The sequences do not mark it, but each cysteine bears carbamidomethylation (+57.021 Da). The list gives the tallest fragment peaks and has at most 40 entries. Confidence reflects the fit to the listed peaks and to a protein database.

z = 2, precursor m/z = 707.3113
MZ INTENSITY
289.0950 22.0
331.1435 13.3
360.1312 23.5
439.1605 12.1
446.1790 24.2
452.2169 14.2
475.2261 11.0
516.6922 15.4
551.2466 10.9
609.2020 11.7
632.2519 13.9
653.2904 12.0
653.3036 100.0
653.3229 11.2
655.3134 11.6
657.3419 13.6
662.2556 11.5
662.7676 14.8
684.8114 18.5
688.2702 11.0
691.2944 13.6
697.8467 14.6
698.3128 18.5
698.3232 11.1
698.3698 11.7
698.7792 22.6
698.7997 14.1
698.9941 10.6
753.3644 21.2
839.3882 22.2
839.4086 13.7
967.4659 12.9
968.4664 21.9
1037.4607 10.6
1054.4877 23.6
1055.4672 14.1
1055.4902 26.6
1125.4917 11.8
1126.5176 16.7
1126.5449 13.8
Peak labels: y5 = 653.30; y9 isotope = 1055.49; y9 = 1054.49; b3 = 360.13; b2 = 289.10; prec-H2O++ = 698.31; prec-NH3++ = 698.80; y7 = 839.41; y8 = 967.47; b6 = 662.26; y8-H2O++ = 475.23; y9-NH3 = 1037.46
ID: CQASQSVYSNNR - 0.99
PTMs: only the fixed ones
Formula: C55H88N20O22S
Calculated monoisotopic mass: 1412.6103 Da
Neutral mass: 1412.608 Da
Residues whose order the peaks leave open: C1-Q2, Y8-R12

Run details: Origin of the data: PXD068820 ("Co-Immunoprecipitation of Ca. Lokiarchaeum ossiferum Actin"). Species sampled: Candidatus Lokiarchaeum ossiferum. Enzyme: trypsin. Spectra were acquired on timsTOF HT.